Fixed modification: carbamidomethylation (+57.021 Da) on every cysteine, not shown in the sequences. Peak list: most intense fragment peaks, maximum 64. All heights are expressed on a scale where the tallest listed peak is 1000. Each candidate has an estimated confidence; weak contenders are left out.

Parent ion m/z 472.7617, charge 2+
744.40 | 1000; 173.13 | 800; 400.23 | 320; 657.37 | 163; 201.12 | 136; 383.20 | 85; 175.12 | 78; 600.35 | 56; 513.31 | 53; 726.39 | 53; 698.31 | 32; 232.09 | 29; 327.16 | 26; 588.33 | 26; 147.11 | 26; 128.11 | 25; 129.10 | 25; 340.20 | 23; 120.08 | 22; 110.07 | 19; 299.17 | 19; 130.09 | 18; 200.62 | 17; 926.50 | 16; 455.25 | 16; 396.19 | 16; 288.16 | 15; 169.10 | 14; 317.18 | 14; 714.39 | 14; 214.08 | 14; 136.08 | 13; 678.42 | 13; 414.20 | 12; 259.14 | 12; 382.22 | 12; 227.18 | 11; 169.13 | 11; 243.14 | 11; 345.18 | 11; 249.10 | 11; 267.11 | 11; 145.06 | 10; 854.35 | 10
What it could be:
- SISGSIPAGR (99%)
Precursor error: +0.2 ppm; Measured neutral mass: 943.509 Da
Annotated peaks: 175.12 [y1] | 400.23 [y4] | 513.31 [y5] | 600.35 [y6] | 657.37 [y7] | 744.40 [y8] | 201.12 [b2] | 288.16 [b3] | 345.18 [b4] | 382.22 [y4-H2O] | 383.20 [y4-NH3] | 726.39 [y8-H2O] | 327.16 [b4-H2O] | 414.20 [b5-H2O] | 173.13 [a2] | 317.18 [a4] | 145.06 [int SG] | 169.10 [int PA] | 214.08 [int SGS-H2O] | 232.09 [int SGS]

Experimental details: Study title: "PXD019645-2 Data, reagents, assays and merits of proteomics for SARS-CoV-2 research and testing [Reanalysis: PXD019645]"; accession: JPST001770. Protease for the digest: trypsin. The spectra were recorded on Orbitrap Fusion Lumos.